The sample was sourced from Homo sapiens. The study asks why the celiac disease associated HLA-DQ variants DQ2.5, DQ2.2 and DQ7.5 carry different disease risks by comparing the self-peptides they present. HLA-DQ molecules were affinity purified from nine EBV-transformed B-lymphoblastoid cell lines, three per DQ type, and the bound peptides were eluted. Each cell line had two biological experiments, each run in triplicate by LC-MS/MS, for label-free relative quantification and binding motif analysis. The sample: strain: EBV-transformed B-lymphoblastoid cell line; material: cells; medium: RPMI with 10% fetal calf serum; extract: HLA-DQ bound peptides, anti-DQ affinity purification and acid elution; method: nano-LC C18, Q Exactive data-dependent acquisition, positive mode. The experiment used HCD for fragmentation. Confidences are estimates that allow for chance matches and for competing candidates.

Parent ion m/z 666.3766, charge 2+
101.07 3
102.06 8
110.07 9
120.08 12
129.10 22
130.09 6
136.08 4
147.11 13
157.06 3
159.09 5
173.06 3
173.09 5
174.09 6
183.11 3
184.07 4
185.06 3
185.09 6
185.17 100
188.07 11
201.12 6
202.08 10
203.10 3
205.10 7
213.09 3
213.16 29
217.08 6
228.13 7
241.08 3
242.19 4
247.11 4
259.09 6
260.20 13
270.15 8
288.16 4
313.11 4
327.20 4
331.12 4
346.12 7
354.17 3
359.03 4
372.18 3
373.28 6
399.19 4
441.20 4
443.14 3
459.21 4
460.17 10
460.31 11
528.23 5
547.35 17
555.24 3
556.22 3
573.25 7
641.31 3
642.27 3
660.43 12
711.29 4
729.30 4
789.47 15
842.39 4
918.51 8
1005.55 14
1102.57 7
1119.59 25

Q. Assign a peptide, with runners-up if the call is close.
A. VINSEELSSILK (confidence 0.99)

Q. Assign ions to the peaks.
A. y1 at 147.11, y2 at 260.20, y3 at 373.28, y4 at 460.31, y5 at 547.35, y6 at 660.43, y7 at 789.47, y8 at 918.51, y9 at 1005.55, y10 at 1119.59, b2 at 213.16, b3 at 327.20, y1-18 at 129.10, y1-17 at 130.09, y2-18 at 242.19, y10-17 at 1102.57, a2 at 185.17, internal-NS-28 at 174.09, internal-LS-18 at 183.11, internal-NS-18 at 184.07, internal-LS at 201.12, internal-NS at 202.08, internal-SE at 217.08, internal-IN at 228.13, internal-EE-18 at 241.08, internal-EE at 259.09, internal-LSS-18 at 270.15, internal-LSS at 288.16, internal-NSE-18 at 313.11, internal-NSE at 331.12, internal-SEE at 346.12, internal-EEL-18 at 354.17, internal-EEL at 372.18, internal-SEEL at 459.21, internal-NSEE at 460.17, imm. E at 102.06

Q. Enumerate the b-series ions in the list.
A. b2 and b3.

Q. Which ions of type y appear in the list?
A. y1, y2, y3, y4, y5, y6, y7, y8, y9 and y10.

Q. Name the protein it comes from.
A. Interleukin-6 receptor subunit beta (IL6ST, P40189), residues 230 to 241.